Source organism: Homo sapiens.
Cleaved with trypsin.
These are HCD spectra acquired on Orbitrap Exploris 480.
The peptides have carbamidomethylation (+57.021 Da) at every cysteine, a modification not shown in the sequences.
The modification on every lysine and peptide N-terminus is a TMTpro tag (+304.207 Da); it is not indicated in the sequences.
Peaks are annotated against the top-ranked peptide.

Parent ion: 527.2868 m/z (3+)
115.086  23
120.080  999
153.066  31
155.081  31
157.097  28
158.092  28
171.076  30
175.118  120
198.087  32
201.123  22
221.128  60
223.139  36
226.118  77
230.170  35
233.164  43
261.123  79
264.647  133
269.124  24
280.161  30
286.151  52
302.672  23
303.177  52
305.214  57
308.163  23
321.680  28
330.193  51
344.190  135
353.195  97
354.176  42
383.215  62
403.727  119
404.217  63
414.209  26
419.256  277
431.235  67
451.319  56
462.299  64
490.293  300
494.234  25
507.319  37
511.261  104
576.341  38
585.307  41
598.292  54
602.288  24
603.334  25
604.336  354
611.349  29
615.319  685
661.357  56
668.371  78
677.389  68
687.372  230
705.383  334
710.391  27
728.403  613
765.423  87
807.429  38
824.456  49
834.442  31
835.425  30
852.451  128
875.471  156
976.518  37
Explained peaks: y1 +R (175.118), y2 +Q (303.177), y3 +Q (431.235), y4++ +P (264.647), y5 +S (615.319), y5++ (308.163), y6 +I (728.403), y7 +F (875.471), y8 +T (976.518), b1 +N (419.256), b2 +A (490.293), b3 +N (604.336), b4 +T (705.383), b5 +F (852.451), y1-NH3 (158.092), y2-NH3 (286.151), y3-NH3 (414.209), y4-NH3 (511.261), y5-NH3 (598.292), y6-H2O (710.391), b4-H2O (687.372), b5-H2O (834.442), b5-NH3 (835.425), a2 (462.299), a3 (576.341), a4 (677.389), a5 (824.456), internal IS (201.123), internal PQ (226.118), internal PQQ (354.176), F immonium (120.080), intact tag (305.214)
Sequence: NANTFISPQQR
Certainty: firm, 99%
Modifications: only the fixed ones; Monoisotopic mass: 1578.8439 Da; Precursor mass error: -3.4 ppm; Intensity explained: 77%; Protein match: Matrix Gla protein (MGP, P08493); Residues: 39-49